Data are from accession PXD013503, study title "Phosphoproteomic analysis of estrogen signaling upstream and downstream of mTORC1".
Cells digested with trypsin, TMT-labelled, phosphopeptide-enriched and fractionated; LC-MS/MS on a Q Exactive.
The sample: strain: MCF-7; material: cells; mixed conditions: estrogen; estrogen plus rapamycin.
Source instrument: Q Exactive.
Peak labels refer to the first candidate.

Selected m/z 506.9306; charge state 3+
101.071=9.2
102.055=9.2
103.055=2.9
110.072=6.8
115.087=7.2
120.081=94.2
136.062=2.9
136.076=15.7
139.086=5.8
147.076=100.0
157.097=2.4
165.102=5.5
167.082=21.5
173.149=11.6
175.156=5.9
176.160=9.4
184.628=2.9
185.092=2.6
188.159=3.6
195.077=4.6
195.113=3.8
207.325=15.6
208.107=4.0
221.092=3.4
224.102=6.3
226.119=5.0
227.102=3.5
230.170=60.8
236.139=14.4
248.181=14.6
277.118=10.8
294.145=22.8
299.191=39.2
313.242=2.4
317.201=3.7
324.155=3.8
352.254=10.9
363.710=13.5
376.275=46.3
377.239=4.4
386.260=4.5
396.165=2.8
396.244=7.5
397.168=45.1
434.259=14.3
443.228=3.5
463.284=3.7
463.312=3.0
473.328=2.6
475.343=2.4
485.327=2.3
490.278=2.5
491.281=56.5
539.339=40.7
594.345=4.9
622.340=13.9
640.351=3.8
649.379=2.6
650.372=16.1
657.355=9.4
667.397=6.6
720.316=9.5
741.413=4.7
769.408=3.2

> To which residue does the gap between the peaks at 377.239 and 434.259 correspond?
The difference is 57.020, which corresponds to glycine (G), residue mass 57.021.

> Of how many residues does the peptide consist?
The peptide is 9 residues long.

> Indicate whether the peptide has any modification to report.
Yes, the peptide bears a TMT 6/10/11-plex tag on the N-terminus, phosphorylation on S5 and a TMT 6/10/11-plex tag on K9.

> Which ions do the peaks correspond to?
y1 +K[+229.1629] (376.275), y2 +Y (539.339), y3 +Q (667.397), b1 +[+229.1629]-F (377.239), b2 +G (434.259), b3 +G (491.281), y3-H2O (649.379), y3-NH3 (650.372), b5-H3PO4 (657.355), a3 (463.284), imm(Q) (101.071), imm(F) (120.081), imm(Y) (136.076), cleaved tag (230.170)

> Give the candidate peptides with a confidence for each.
[+229.1629]-FGGPS[+79.9663]PQYK[+229.1629], 99%

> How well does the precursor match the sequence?
The mass error is +0.9 ppm, as the calculated m/z is 506.9301.

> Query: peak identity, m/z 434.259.
The signal at m/z 434.259 is annotated b2: the first 2 residues (FG), charge 1+.

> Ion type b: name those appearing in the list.
b1, b2 and b3.